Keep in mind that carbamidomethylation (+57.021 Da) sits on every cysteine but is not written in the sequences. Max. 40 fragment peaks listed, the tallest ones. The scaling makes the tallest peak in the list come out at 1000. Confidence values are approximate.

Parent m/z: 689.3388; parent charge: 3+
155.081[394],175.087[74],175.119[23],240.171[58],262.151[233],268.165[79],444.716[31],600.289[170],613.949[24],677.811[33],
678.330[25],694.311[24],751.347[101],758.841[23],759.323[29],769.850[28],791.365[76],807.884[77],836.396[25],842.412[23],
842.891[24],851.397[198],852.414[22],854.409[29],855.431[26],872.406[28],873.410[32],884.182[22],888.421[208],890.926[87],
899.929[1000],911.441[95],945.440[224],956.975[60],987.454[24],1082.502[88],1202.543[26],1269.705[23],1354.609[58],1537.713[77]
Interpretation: GPIPSLFSGQHGPPPYGDSR (99%)
Elemental formula: C93H136N26O28
Source protein: Death-inducer obliterator 1 (DIDO1, Q9BTC0)
Location: 1805-1824
Measured neutral mass: 2064.995 Da
Residues the ladder does not order: G1-P2, S8-Q10, P15-D18
Interpreted peaks:
ion	m/z
y17²⁺	899.929
b2	155.081
y2	262.151
y9	945.440
y8	888.421
y16²⁺	851.397
y17³⁺	600.289
y14²⁺	751.347
y10	1082.502
y17-H2O²⁺	890.926
b3	268.165
y15²⁺	807.884
y7	791.365
a3	240.171
y13	1354.609
y13²⁺	677.811
y8²⁺	444.716
y16-NH3²⁺	842.891
y6	694.311
y1	175.119

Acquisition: Sample species: Homo sapiens. Peptides were generated by digestion with trypsin. How were the ions fragmented? By HCD.